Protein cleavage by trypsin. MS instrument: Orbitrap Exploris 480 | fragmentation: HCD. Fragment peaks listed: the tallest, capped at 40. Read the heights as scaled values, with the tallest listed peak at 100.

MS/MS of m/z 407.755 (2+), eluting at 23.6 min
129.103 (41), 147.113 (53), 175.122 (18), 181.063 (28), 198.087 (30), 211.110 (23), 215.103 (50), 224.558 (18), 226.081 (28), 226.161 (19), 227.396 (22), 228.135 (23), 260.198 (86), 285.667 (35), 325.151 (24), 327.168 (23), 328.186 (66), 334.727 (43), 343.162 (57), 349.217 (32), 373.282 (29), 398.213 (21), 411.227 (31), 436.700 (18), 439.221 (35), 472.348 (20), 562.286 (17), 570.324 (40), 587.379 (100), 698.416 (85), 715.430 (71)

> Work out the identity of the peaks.
129.103 y(1)-H2O+, 147.113 y(1)+, 211.110 b(2)-NH3+, 215.103 internal DV, 228.135 b(2)+, 260.198 y(2)+, 325.151 b(3)-H2O+, 328.186 internal DVI, 343.162 b(3)+, 349.217 y(6)-H2O++, 373.282 y(3)+, 472.348 y(4)+, 587.379 y(5)+, 698.416 y(6)-NH3+, 715.430 y(6)+

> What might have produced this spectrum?
VQDVILK (almost certain, 99%)

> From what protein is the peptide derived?
Bifunctional aldehyde-alcohol dehydrogenase AdhE (adhE, P0A9Q8, Escherichia coli), residues 282 to 288.